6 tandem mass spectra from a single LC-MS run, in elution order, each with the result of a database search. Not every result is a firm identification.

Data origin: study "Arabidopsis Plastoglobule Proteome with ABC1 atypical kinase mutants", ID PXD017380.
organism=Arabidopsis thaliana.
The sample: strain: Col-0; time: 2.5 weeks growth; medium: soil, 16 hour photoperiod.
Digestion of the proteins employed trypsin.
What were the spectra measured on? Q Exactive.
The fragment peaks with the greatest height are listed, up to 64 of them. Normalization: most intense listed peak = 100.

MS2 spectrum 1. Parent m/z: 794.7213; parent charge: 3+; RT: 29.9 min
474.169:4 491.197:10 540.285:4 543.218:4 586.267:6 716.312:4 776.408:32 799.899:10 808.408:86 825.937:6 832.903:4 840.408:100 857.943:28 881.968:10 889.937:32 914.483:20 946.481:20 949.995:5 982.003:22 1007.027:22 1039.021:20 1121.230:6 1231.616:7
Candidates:
- M(+15.99)GTNALVPGFEMGIRDM(+31.99)KPGGR, probability 20%
- M(+15.99)GTNALVPGFEM(+31.99)GIRDMKPGGR, probability 15%
The peaks do not settle the modification site.
Fragment matches for the first candidate:
840.408  y15++
889.937  y16++ +V
946.481  y17++ +L
982.003  y18++ +A
1039.021  y19++ +N
491.197  b5
1231.616  y11-H2O
474.169  b5-NH3
586.267  b6-H2O

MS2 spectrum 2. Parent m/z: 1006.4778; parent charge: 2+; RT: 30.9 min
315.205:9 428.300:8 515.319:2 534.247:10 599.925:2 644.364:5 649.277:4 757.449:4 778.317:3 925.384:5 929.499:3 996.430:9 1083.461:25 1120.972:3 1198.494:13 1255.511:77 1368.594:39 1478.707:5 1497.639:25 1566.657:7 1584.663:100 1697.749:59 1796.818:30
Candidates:
- SKVISELGDSAFEDQC(+57.02)GR(+14.02), probability 85%
Fragment matches:
534.247  y4
649.277  y5 +D
778.317  y6 +E
925.384  y7 +F
996.430  y8 +A
1083.461  y9 +S
1198.494  y10 +D
1255.511  y11 +G
1368.594  y12 +L
1497.639  y13 +E
1584.663  y14 +S
1697.749  y15 +I
1796.818  y16 +V
315.205  b3 +SKV
515.319  b5 +IS
644.364  b6 +E
757.449  b7 +L
929.499  b9 +GD
1478.707  b14
1566.657  y14-H2O

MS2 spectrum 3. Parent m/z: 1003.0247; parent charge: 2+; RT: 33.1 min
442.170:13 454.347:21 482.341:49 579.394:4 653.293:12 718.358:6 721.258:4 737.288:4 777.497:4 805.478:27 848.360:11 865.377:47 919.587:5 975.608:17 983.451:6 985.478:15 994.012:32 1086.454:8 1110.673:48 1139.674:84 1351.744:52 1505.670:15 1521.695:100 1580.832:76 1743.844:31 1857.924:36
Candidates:
- RIIVPPELGYPDNDYNK picked at isotope +2, probability 85%
Fragment matches:
653.293  y5
865.377  y7 +PD
1521.695  y13
482.341  b4
579.394  b5 +P
805.478  b7 +PE
975.608  b9 +LG
848.360  y7-NH3

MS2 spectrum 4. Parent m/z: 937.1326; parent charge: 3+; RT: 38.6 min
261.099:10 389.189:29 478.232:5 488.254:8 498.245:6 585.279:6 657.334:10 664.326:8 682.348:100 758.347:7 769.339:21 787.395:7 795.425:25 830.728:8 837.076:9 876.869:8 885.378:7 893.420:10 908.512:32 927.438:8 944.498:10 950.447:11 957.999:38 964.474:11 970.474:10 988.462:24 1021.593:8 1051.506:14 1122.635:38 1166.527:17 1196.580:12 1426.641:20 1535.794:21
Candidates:
- MEELQRYTDSNNGFTLLIPSSYTK picked at isotope +2, probability 85%
Fragment matches:
585.279  y5
682.348  y6 +P
795.425  y7 +I
908.512  y8 +L
1021.593  y9 +L
1122.635  y10 +T
950.447  b7
1051.506  b8 +T
1166.527  b9 +D
664.326  y6-H2O
885.378  b15-NH3++

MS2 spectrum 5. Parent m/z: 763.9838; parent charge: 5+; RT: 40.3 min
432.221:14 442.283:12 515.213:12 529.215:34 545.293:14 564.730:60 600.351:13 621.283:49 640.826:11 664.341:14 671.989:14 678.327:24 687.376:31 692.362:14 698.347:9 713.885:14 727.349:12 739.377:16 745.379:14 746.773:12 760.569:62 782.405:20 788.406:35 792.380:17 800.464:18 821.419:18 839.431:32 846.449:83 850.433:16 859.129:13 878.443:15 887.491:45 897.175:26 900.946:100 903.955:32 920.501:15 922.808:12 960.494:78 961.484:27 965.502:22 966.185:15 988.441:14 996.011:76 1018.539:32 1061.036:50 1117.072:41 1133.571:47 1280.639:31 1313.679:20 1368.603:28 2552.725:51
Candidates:
- SKDSNDGSEHALLVELEALENHLKSHDGPFIAGER picked at isotope +1, probability 90%
Fragment matches:
432.221  y4
692.362  y6 +FI
846.449  y8 +GP
961.484  y9 +D
1313.679  y12 +KSH
713.885  y13++ +L
782.405  y14++ +H
839.431  y15++ +N
903.955  y16++ +E
960.494  y17++ +L
996.011  y18++ +A
664.341  y18+++
1117.072  y20++ +LE
529.215  b10++
564.730  b11++ +A
621.283  b12++ +L
727.349  b14++ +LV
515.213  b5-NH3

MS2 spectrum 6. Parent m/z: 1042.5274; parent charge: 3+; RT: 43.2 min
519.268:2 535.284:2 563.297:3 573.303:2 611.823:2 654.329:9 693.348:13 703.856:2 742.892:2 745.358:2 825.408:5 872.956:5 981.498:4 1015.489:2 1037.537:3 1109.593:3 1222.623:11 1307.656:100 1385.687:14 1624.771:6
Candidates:
- GPSPPVGYQVAANYVAM(+15.99)VPSGQIFDSSLEK picked at isotope +1, probability 55%
Fragment matches:
563.297  y5
825.408  y7 +FD
1307.656  y12
654.329  y12++
703.856  y13++ +V
1624.771  y15 +AM(+15.99)
535.284  b6